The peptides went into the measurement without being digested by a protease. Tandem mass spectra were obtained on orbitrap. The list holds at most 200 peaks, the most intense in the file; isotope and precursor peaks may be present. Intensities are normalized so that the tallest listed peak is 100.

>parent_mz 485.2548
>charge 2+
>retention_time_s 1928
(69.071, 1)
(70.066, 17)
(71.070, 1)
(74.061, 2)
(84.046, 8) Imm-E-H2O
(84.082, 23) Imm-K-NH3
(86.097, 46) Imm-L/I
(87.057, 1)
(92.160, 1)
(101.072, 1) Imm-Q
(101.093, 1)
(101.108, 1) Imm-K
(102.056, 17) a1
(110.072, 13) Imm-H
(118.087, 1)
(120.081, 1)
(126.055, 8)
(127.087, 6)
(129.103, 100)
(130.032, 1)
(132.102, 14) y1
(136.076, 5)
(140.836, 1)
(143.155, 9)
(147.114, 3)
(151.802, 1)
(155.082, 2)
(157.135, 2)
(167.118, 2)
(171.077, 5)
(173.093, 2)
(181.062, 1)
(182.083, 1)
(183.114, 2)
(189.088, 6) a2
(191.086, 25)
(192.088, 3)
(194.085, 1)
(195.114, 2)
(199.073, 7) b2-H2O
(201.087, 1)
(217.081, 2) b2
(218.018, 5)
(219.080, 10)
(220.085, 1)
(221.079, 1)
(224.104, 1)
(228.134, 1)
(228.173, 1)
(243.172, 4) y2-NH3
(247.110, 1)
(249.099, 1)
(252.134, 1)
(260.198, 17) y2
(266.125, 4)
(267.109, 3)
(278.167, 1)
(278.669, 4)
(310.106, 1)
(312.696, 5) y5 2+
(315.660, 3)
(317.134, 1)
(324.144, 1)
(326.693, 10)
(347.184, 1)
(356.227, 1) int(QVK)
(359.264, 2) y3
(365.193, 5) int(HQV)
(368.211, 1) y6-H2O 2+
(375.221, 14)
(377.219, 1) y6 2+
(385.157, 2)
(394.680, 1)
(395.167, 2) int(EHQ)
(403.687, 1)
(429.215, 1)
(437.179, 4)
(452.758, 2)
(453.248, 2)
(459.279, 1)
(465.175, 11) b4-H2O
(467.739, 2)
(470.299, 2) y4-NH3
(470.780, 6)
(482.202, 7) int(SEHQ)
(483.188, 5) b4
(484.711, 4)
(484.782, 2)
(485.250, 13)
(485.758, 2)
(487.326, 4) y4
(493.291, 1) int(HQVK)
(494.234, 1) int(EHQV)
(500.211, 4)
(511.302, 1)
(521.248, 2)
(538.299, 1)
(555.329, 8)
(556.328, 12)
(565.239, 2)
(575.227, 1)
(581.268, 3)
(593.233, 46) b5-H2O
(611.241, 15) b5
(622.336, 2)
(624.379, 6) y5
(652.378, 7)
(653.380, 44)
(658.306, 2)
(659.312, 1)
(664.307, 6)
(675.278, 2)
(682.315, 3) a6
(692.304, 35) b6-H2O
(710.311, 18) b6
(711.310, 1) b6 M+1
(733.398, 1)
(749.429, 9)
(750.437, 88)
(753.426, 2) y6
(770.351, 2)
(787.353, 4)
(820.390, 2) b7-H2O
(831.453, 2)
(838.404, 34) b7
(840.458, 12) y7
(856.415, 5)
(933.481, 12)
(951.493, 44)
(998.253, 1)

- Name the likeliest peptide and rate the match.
  1) ESEHQVKI - 0.99

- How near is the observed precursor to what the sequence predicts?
  Compared with the calculated m/z (485.2536), the error amounts to +2.4 ppm.